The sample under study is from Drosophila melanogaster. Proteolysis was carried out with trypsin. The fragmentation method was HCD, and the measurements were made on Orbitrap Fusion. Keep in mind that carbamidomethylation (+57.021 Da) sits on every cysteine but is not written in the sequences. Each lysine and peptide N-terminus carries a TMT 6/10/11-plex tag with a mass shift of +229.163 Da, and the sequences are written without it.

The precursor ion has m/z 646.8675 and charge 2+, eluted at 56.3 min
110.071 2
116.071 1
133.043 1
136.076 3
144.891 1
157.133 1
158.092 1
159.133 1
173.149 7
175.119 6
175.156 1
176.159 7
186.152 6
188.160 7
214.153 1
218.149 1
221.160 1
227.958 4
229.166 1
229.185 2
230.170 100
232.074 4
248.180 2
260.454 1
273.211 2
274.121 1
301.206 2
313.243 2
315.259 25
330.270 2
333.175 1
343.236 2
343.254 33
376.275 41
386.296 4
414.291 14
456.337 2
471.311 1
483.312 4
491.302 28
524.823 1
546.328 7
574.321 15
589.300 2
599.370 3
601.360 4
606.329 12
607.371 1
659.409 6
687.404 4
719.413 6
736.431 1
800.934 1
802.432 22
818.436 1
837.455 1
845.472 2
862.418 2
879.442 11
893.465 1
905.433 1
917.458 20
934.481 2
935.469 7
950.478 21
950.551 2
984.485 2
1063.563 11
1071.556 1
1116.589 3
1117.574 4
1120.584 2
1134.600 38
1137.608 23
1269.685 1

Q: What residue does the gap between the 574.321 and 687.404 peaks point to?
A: The separation is 113.083, consistent with leucine or isoleucine (L/I) at residue mass 113.084.

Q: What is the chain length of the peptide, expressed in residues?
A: 7 amino acid residues.

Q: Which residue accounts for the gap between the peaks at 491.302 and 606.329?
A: Taking the difference yields 115.027, in agreement with aspartate (D), residue mass 115.027.

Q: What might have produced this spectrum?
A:
1) LACIDDK - probable, 90%
2) LACLDDK - unlikely, 10%
Mass alone cannot separate the I and L versions.

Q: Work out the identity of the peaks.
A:
  230.170 cleaved tag
  376.275 y1
  343.254 b1
  491.302 y2
  315.259 a1
  802.432 b5
  950.478 y6
  917.458 b6
  574.321 b3
  414.291 b2
  606.329 y3
  879.442 y5
  546.328 a3
  659.409 a4
  719.413 y4
  687.404 b4
  386.296 a2
  232.074 internal AC
  589.300 y3-NH3
  862.418 y5-NH3
  133.043 imm(C(cam))
  274.121 internal CI

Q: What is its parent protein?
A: Dumpy, isoform Q (dpy, M9PB30), residues 21854 to 21860 (shared; other genes: 2).